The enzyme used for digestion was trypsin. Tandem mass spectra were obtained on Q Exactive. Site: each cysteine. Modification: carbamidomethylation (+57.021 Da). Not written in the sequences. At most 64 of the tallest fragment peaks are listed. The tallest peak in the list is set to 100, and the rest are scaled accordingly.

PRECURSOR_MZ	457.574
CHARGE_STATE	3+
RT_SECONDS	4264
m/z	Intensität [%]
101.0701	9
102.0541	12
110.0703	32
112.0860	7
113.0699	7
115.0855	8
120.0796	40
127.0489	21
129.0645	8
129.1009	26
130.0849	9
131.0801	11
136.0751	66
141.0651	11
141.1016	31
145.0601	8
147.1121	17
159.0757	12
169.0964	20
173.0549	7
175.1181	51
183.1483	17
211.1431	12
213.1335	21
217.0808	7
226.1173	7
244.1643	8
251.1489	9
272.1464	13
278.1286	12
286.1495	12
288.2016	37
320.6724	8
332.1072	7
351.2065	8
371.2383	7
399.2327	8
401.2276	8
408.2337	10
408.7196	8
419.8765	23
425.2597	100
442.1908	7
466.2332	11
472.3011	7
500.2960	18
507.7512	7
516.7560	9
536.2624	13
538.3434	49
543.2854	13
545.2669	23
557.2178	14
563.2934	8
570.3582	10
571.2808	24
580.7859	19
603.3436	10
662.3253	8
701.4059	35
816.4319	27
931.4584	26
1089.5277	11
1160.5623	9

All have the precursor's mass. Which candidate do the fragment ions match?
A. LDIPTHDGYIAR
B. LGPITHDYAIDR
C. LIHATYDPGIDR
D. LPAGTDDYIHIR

D - LPAGTDDYIHIR. Matches among the b and y ions: 2 for A, 1 for B, 1 for C and 17 for D.

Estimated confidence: 0.99
Matched peaks: int AG-28 at 101.0701, Imm-H at 110.0703, Imm-R-17 at 112.0860, int AG at 129.0645, int GT-28 at 131.0801, Imm-Y at 136.0751, int GT-18 at 141.0651, int PA-28 at 141.1016, int GT at 159.0757, int PA at 169.0964, y(1) at 175.1181, a(2) at 183.1483, b(2) at 211.1431, y(3)(2+) at 213.1335, int TD at 217.0808, int PAG at 226.1173, int IH at 251.1489, y(2) at 288.2016, int TDD at 332.1072, y(5)(2+) at 351.2065, y(3)-17 at 408.2337, y(6)(2+) at 408.7196, y(11)(3+) at 419.8765, y(3) at 425.2597, int PAGTD at 442.1908, y(7)(2+) at 466.2332, y(8)-18(2+) at 507.7512, y(8)(2+) at 516.7560, y(9)-18(2+) at 536.2624, y(4) at 538.3434, y(9)(2+) at 545.2669, int PAGTDD at 557.2178, y(10)(2+) at 580.7859, y(5) at 701.4059, y(6) at 816.4319, y(7) at 931.4584, y(9) at 1089.5277, y(10) at 1160.5623